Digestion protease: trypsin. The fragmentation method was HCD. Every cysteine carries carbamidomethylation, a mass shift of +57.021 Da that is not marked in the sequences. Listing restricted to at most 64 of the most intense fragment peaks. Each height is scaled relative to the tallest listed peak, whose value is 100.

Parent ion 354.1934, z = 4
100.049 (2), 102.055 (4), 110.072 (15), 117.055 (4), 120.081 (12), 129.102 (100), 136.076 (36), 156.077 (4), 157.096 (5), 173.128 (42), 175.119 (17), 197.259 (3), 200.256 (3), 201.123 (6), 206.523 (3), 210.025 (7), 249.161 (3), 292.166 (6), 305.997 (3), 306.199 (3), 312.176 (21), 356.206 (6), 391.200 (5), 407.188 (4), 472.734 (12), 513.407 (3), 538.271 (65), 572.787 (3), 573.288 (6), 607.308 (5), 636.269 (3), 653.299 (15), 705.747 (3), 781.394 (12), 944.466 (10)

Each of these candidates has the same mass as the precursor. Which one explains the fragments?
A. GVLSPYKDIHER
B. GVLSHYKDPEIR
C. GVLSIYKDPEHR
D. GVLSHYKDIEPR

Selected: C, GVLSIYKDPEHR.

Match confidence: confident
Ion assignments: {"E immonium": 102.055, "H immonium": 110.072, "a2": 129.102, "Y immonium": 136.076, "b2": 157.096, "internal-LS-CO": 173.128, "y1": 175.119, "internal-LS": 201.123, "internal-YK": 292.166, "y2": 312.176, "y6^2": 391.200, "y7^2": 472.734, "y4": 538.271, "y9^2": 572.787, "y5-NH3": 636.269, "y5": 653.299, "y6": 781.394, "y7": 944.466}